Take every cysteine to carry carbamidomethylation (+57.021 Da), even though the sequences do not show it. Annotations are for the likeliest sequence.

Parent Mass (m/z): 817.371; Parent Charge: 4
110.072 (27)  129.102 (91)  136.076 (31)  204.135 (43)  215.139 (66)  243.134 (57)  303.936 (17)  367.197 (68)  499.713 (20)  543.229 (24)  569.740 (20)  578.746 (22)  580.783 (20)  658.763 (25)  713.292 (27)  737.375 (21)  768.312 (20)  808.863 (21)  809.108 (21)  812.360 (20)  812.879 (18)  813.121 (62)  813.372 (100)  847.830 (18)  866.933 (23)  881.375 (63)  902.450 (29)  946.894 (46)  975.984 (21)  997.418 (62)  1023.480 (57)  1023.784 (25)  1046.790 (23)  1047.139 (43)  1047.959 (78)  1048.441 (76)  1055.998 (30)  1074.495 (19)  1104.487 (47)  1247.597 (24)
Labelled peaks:
mz,ion
204.135,y2
367.197,y3
580.783,y10++
1247.597,y11
737.375,y13++
866.933,y15++
902.450,y16++
975.984,y17++
1055.998,y18++
1046.790,y28+++
499.713,b9++
543.229,b10++
578.746,b11++
658.763,b12++
847.830,b15++
129.102,y1-H2O
569.740,b11-H2O++
812.879,precursor-H2O++++
813.121,precursor-NH3++++
110.072,Imm-H
136.076,Imm-Y
813.372,precursor-NH3++++ M+1
Sequence: KASEEDHSNSACFACVLLSHGEEDLIYGK (99%)
PTMs: only the fixed ones; Calculated mass: 3265.4656 Da; Explained intensity: 50%; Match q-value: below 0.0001; Taxon: Mus musculus; Measured neutral mass: 3265.455 Da; Stretches of unproven order: A2-N9, H20-I26, G28-K29

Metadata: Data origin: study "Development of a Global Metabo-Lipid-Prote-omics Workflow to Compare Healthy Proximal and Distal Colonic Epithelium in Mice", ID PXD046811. The sample was prepared from Mus musculus. The proteins were cleaved with trypsin. Which instrument and fragmentation? Q Exactive HF-X and HCD.